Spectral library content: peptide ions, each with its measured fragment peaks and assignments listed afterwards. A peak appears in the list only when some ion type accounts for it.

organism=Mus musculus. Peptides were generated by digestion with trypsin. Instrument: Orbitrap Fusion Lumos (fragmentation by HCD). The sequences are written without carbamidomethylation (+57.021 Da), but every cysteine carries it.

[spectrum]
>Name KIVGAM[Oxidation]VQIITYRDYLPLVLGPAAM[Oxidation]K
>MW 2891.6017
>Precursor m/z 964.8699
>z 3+
183.1485		39 (LP-CO internal)
211.1431		13 (LP internal)
214.1904		13 (a2)
224.1749		13 (b2-H2O)
230.1491		15 (y2-CH4SO)
242.1854		25 (b2)
294.1473		42 (y2)
301.1862		18 (y3-CH4SO)
310.2114		13 (PLV internal)
313.2589		21 (a3)
323.2431		17 (b3-H2O)
341.2170		26 (VQI internal)
341.2537		29 (b3)
365.1843		25 (y3)
375.1685		18 (M[Oxidation]VQ internal)
469.2749		32 (y5-CH4SO)
469.3116		13 (b5)
526.2968		63 (y6-CH4SO)
533.2733		37 (y5)
590.2946		69 (y6)
639.3799		38 (y7-CH4SO)
703.3778		43 (y7)
738.4480		18 (y8-CH4SO)
802.4454		17 (y8)
884.4738		13 (b15(2+))
941.0135		40 (b16(2+))
943.5369		100 (parent-CH4SO(3+))
948.5826		43 (y10-CH4SO)
1012.5809		52 (y10)
1025.5707		14 (y18(2+))
1046.0815		37 (b18(2+))
1057.5985		25 (y19-CH4SO(2+))
1089.5958		22 (y19(2+))
1095.6146		42 (b19(2+))
1107.1298		16 (y20-CH4SO(2+))
1107.6342		26 (y20-CH4SO(2+) iso1)
1139.1316		15 (y20(2+))
1139.6324		24 (y20(2+) iso1)
1152.1567		18 (b20(2+))
1152.6595		32 (b20(2+) iso1)
1180.6581		37 (b21(2+))
1244.6782		76 (y23-CH4SO(2+))
1276.6769		29 (y23(2+))
1294.2115		90 (y24-CH4SO(2+))
1326.2104		37 (y24(2+))
Match confidence: 98%